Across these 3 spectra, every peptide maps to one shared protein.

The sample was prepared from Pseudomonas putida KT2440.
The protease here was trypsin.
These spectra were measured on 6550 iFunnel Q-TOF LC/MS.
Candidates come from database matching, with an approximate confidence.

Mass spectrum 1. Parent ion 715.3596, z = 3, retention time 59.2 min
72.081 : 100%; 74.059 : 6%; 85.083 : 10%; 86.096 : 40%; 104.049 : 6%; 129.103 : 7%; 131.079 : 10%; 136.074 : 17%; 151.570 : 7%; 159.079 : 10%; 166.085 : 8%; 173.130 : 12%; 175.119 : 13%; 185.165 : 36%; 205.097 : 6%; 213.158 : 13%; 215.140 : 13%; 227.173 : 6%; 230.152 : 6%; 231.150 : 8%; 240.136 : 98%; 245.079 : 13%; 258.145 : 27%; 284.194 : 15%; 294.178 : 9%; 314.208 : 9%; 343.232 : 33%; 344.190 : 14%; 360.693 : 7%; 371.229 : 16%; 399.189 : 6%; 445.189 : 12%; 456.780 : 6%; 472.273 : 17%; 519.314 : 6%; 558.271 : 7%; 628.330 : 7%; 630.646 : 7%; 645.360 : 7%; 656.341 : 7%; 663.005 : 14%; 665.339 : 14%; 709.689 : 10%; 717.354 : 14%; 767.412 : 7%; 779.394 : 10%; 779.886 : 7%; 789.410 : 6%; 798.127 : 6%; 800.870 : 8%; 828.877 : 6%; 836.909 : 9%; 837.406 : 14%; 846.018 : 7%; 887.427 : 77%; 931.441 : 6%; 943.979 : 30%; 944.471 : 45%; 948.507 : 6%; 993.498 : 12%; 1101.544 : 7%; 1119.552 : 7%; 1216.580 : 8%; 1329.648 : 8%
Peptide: GTVITDEVLDGLEHGQWFK [strong, 90%]
What each peak is:
| m/z | ion |
|---|---|
| 74.059 | y1^2 |
| 294.178 | y2 |
| 665.339 | y5 |
| 931.441 | y7 |
| 1101.544 | y9 |
| 1216.580 | y10 |
| 1329.648 | y11 |
| 779.394 | y13^2 |
| 836.909 | y14^2 |
| 887.427 | y15^2 |
| 943.979 | y16^2 |
| 993.498 | y17^2 |
| 159.079 | b2 |
| 258.145 | b3 |
| 371.229 | b4 |
| 472.273 | b5 |
| 129.103 | y1-H2O |
| 240.136 | b3-H2O |
| 131.079 | a2 |
| 230.152 | a3 |
| 343.232 | a4 |
| 709.689 | precursor-NH3^3 |
| 185.165 | internal VI-CO |
| 213.158 | internal VI |
| 215.140 | internal IT |
| 245.079 | internal DE |
| 314.208 | internal TVI |
| 72.081 | imm. V |
| 86.096 | imm. L/I |
| 837.406 | y14^2 13C |

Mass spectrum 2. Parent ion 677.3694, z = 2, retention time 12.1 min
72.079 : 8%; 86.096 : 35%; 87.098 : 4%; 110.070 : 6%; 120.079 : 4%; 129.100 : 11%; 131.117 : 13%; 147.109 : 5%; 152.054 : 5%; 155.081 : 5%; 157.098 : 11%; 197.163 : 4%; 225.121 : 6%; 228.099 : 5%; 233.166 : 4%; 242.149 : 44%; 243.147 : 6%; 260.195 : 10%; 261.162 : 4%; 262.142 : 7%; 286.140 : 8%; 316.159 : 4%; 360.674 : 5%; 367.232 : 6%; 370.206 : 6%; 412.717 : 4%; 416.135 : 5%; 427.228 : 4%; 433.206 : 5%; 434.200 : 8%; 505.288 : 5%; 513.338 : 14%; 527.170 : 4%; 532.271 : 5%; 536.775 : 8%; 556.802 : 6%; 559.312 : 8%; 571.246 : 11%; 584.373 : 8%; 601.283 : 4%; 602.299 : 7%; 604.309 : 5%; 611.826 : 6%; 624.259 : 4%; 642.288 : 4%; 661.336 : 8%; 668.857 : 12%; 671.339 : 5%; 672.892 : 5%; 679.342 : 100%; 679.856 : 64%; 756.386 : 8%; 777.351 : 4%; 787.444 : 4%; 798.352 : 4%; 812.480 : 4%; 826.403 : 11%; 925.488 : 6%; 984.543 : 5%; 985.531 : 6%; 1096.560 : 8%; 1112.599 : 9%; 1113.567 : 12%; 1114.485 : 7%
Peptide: LQQGDDLAPGVLK [very strong, 99%]
What each peak is:
| m/z | ion |
|---|---|
| 260.195 | y2 |
| 513.338 | y5 |
| 584.373 | y6 |
| 812.480 | y8 |
| 984.543 | y10 |
| 1112.599 | y11 |
| 556.802 | y11^2 |
| 242.149 | b2 |
| 370.206 | b3 |
| 427.228 | b4 |
| 611.826 | y12-H2O^2 |
| 225.121 | b2-NH3 |
| 668.857 | precursor-NH3^2 |
| 367.232 | internal PGVL |
| 72.079 | imm. V |
| 86.096 | imm. L/I |

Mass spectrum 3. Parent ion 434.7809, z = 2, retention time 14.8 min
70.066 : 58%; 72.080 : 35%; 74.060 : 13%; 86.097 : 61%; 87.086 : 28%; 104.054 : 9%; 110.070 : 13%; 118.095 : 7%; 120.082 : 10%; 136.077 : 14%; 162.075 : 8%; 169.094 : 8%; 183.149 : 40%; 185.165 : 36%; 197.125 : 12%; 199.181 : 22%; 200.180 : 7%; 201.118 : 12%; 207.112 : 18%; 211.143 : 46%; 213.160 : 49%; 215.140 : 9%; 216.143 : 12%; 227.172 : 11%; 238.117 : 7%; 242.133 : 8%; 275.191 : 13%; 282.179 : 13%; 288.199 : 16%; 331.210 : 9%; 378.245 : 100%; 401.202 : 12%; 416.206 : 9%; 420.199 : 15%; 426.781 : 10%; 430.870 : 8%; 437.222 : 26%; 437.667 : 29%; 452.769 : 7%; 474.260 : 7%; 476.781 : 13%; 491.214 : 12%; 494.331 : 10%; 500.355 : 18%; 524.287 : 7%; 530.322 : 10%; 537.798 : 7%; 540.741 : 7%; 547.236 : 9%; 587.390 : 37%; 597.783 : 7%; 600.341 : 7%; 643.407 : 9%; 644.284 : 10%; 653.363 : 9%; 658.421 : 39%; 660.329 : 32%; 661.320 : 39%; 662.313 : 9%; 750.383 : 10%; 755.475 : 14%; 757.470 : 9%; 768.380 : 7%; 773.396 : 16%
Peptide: LPASVLLR [very strong, 99%]
What each peak is:
| m/z | ion |
|---|---|
| 288.199 | y2 |
| 500.355 | y4 |
| 587.390 | y5 |
| 658.421 | y6 |
| 755.475 | y7 |
| 378.245 | y7^2 |
| 211.143 | b2 |
| 282.179 | b3 |
| 183.149 | a2 |
| 185.165 | internal VL-CO |
| 199.181 | internal LL-CO |
| 213.160 | internal VL |
| 227.172 | internal LL |
| 70.066 | imm. P |
| 72.080 | imm. V |
| 86.097 | imm. L/I |

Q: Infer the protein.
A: DNA-directed RNA polymerase subunit beta (rpoB, Q88QP2).

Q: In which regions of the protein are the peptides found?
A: LPASVLLR (208-215), GTVITDEVLDGLEHGQWFK (998-1016), LQQGDDLAPGVLK (1053-1065).

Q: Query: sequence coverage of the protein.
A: 40/1357 residues (3%).